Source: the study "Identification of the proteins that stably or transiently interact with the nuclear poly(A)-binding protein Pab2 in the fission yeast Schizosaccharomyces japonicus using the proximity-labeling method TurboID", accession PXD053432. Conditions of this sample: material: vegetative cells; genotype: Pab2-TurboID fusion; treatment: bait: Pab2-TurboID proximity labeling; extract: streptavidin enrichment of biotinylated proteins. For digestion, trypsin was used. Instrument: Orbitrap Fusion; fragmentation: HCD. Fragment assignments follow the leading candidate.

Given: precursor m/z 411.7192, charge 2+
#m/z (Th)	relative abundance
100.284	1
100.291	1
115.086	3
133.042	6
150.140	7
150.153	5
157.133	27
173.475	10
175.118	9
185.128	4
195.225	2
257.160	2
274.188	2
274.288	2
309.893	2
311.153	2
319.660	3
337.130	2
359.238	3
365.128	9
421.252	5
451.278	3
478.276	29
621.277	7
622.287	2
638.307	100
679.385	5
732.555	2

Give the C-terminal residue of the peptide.
Arginine, i.e. R.

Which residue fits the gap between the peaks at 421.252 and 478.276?
Subtraction gives 57.024, which matches the residue mass of glycine (G) (57.021).

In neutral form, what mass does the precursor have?
The expression (m/z − 1.00728) × 2 evaluates to 821.424 Da.

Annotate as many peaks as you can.
y(5): 638.307
y(4): 478.276
a(2): 157.133
int C(cam)GF: 365.128
y(1): 175.118
y(5)-NH3: 621.277
imm. C(cam): 133.042
y(3): 421.252
b(2): 185.128
y(5)^2: 319.660
y(2)-NH3: 257.160
y(2): 274.188

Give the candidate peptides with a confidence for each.
1. AIC(cam)GFVR (prob. 99%)

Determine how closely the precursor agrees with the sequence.
A theoretical m/z of 411.7182 puts the error at +2.5 ppm.

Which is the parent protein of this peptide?
40S ribosomal protein S21 (rps21, B6K646), residues 54 to 60.

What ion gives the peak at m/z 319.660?
Assignment for m/z 319.660: y(5)^2, i.e. the last 5 residues (CGFVR), charge 2+.

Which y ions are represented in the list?
y1, y2, y3, y4 and y5.